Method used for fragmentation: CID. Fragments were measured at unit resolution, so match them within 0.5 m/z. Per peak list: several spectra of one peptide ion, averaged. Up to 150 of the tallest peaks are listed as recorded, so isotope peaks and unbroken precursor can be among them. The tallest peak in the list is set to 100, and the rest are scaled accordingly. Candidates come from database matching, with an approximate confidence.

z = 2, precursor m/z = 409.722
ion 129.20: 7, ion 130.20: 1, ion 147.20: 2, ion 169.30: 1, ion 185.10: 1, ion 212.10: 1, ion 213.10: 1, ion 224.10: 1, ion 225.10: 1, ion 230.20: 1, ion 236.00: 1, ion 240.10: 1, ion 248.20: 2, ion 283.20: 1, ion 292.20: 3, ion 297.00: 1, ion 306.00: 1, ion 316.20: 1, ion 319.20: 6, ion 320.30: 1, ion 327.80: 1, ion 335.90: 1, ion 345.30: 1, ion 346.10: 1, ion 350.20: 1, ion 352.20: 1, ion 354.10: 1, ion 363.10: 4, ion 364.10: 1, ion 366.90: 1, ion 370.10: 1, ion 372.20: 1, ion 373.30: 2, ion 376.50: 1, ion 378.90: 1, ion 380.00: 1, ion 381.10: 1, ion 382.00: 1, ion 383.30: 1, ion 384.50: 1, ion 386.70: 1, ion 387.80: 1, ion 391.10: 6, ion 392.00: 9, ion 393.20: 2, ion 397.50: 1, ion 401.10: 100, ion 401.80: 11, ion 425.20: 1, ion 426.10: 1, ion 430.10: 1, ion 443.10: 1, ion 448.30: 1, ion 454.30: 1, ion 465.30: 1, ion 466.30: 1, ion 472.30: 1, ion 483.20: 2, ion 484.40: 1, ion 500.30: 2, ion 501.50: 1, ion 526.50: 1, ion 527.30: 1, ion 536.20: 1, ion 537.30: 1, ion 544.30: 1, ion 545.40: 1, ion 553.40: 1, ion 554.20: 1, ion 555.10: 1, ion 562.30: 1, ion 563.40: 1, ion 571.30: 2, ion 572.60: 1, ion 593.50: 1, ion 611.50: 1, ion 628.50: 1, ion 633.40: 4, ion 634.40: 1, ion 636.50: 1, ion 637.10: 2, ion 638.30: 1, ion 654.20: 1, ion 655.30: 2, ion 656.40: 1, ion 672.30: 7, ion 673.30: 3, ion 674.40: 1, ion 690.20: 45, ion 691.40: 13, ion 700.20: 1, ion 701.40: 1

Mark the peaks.
319.20,y3 +ATK
633.40,y6 +ANE
690.20,y7 +G
500.30,b5
129.20,y1-H2O
483.20,b5-NH3
655.30,b7-NH3
401.10,precursor-H2O++
484.40,b5-NH3 M+1
634.40,y6 M+1
656.40,b7-NH3 M+1

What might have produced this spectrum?
KGANEATK
Est. probability: 99%

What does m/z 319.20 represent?
m/z 319.20 = y3; the last 3 residues (ATK), charge 1+.